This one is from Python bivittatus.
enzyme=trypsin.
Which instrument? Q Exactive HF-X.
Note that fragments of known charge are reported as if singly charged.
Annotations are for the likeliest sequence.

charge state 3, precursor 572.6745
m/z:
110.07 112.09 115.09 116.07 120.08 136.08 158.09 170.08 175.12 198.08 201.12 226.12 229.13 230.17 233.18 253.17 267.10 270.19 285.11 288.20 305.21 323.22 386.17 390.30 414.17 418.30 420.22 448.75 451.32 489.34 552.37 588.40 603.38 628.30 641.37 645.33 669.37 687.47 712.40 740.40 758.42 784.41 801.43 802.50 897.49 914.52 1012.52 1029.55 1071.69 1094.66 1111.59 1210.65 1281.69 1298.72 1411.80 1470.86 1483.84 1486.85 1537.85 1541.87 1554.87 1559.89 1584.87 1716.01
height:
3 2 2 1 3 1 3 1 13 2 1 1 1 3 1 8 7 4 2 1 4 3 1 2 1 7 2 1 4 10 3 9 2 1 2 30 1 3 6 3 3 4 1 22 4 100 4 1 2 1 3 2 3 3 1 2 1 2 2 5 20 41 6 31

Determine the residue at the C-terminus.
R, that is, arginine.

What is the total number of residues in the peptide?
13 amino acid residues.

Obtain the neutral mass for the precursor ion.
Take the m/z, subtract 1.00728, multiply what remains by 3, and you get 1715.002 Da.

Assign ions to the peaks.
y(1) +R	175.12
y(4) +SSA	420.22
y(6) +PQ	645.33
y(7) +R	801.43
y(8) +L	914.52
y(9) +D	1029.55
y(12) +AVV	1298.72
b(1) +[+304.2071]-L	418.30
b(2) +A	489.34
b(3) +V	588.40
b(4) +V	687.47
b(5) +D	802.50
b(7) +LR	1071.69
b(11)	1470.86
y(1)-NH3	158.09
y(2)-NH3	229.13
y(6)-NH3	628.30
y(7)-NH3	784.41
y(8)-NH3	897.49
y(8)-H2O++	448.75
y(9)-NH3	1012.52
y(10)-NH3	1111.59
y(11)-NH3	1210.65
y(12)-NH3	1281.69
a(1)	390.30
p	1716.01
int. PQ	226.12
int. LR	270.19
imm(R-NH3)	112.09
tag ion	305.21

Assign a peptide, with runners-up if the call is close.
1. [+304.2071]-LAVVDLRPQSSAR: confident

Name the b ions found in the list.
b1, b2, b3, b4, b5, b7 and b11.